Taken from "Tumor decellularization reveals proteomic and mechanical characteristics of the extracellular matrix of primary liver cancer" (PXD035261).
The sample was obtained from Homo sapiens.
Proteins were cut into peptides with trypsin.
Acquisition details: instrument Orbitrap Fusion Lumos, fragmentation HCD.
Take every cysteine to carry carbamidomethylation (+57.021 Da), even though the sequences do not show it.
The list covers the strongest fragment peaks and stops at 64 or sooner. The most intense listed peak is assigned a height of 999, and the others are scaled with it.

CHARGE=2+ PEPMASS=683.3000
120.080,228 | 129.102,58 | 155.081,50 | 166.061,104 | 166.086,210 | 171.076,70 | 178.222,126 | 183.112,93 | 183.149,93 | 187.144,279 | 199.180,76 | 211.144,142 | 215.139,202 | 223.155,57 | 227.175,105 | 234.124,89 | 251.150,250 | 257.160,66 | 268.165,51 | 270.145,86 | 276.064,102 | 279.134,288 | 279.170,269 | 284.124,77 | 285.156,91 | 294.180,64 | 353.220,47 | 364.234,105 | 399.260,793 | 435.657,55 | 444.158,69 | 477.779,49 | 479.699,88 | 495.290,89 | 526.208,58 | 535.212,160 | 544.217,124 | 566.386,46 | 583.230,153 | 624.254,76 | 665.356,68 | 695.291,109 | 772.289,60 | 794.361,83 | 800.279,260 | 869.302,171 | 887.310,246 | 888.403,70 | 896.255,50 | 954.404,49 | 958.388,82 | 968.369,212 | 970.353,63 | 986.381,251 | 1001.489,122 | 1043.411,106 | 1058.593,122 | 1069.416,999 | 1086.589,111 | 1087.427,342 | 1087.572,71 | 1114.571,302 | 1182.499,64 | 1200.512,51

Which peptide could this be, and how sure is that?
DCVAHGCSVTLF (99%)

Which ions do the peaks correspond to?
y1+	166.09
y2+	279.17
b2+	276.06
b5+	583.23
b7+	800.28
b8+	887.31
b8++	444.16
b9+	986.38
b10+	1087.43
b10++	544.22
b11+	1200.51
b8-H2O+	869.30
b9-H2O+	968.37
b10-H2O+	1069.42
b10-H2O++	535.21
b11-H2O+	1182.50
a7+	772.29
a9+	958.39
int. TL-CO	187.14
int. TL	215.14
immonium F	120.08